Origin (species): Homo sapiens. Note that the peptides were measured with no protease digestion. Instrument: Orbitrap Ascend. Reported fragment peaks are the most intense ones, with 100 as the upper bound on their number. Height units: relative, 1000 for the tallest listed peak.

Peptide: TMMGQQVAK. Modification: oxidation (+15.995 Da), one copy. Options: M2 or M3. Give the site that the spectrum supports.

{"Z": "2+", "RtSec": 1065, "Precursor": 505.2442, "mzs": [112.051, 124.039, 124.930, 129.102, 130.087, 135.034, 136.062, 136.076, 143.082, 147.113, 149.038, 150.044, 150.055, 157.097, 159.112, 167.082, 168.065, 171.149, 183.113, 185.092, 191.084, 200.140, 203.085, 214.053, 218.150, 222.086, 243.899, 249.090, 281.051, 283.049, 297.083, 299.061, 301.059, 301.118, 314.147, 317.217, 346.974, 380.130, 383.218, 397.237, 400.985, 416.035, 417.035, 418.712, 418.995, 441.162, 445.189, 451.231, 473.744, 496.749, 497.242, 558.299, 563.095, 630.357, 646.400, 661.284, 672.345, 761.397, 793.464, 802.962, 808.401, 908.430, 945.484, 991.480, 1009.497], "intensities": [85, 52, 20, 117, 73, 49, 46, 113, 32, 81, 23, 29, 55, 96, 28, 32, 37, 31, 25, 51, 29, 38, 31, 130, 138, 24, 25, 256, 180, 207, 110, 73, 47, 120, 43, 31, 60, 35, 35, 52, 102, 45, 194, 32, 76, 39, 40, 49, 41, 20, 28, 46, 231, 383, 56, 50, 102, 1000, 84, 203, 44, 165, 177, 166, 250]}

The fragment evidence, b2 at 249.090 and y7 at 761.397, agrees with M2 but not with M3. The residue carrying it is M2: TM(ox)MGQQVAK.

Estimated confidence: 99%
Fragment matches: {"y1-H2O": 129.102, "y1-NH3": 130.087, "y1": 147.113, "b2-CH4SO": 185.092, "y2-H2O": 200.140, "y2": 218.150, "b2": 249.090, "int(GQQ)": 314.147, "y3": 317.217, "b3": 380.130, "int(MGQQ)": 445.189, "y6": 630.357, "y7": 761.397, "y8": 908.430}